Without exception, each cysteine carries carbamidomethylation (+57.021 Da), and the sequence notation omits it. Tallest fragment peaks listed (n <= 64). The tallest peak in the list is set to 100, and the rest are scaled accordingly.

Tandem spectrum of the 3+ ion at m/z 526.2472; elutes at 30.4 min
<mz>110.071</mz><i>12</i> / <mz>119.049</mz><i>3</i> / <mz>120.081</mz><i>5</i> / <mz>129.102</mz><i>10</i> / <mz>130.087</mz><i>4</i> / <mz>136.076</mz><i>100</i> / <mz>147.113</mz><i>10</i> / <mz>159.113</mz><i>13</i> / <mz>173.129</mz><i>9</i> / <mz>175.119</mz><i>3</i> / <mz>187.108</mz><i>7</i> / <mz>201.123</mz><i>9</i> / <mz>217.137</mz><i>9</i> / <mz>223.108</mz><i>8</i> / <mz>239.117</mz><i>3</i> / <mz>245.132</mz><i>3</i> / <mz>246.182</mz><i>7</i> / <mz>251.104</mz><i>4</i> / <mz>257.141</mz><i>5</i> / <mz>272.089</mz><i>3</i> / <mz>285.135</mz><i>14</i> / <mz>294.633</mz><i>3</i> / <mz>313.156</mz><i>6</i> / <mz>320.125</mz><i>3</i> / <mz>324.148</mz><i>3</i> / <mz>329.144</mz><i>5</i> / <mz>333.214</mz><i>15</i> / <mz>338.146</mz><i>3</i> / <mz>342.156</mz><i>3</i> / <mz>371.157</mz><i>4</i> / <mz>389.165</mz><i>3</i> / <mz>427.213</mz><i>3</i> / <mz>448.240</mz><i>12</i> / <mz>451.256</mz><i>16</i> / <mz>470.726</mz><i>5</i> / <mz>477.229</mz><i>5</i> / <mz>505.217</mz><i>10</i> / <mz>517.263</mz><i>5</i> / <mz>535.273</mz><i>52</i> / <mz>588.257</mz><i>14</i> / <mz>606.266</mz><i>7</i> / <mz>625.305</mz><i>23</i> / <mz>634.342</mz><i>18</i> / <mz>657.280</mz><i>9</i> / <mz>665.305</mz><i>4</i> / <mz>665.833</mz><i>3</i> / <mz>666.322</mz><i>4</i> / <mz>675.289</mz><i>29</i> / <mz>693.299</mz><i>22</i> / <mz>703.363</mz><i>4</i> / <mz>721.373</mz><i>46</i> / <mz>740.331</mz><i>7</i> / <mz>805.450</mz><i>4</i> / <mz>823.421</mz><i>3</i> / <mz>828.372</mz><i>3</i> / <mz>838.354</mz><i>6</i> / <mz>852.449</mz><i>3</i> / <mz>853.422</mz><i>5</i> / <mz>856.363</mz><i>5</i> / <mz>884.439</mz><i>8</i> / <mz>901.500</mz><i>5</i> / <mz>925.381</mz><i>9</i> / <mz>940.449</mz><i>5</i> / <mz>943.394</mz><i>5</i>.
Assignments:
* 147.113 = y1
* 246.182 = y2
* 333.214 = y3
* 448.240 = y4
* 535.273 = y5
* 634.342 = y6
* 721.373 = y7
* 884.439 = y8
* 285.135 = b2
* 342.156 = b3
* 505.217 = b4
* 606.266 = b5
* 693.299 = b6
* 856.363 = b7
* 943.394 = b8
* 129.102 = y1-H2O
* 130.087 = y1-NH3
* 517.263 = y5-H2O
* 703.363 = y7-H2O
* 477.229 = y9-H2O++
* 324.148 = b3-H2O
* 588.257 = b5-H2O
* 294.633 = b5-H2O++
* 675.289 = b6-H2O
* 338.146 = b6-H2O++
* 838.354 = b7-H2O
* 925.381 = b8-H2O
* 657.280 = b12-H2O++
* 257.141 = a2
* 665.305 = a6
* 828.372 = a7
* 159.113 = internal-SV-CO
* 187.108 = internal-SV
* 223.108 = internal-SY-CO
* 251.104 = internal-SY
* 389.165 = internal-SVSN(+0.98)
* 110.071 = imm(H)
* 120.081 = imm(F)
* 136.076 = imm(Y)
Peptide call: HFGYTSYSVSN(+0.98)SVK
Probability correct: 0.99
Lower-ranked matches: nothing close
Mass error: -0.5 ppm
Bonds covered: 12 of 13
Organism: Mus musculus
Neutral mass: 1575.720 Da
Residues the ladder does not order: H1-F2

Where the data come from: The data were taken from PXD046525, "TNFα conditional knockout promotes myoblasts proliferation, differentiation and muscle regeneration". Sample origin: Mus musculus. Recorded for this sample: material: primary myoblasts; genotype: floxed control (Tnf flox); time: 2 days differentiation; extract: cytoplasmic protein fraction. The proteins underwent trypsin digestion. Tandem mass spectra were obtained on Orbitrap Exploris 480 by means of HCD fragmentation.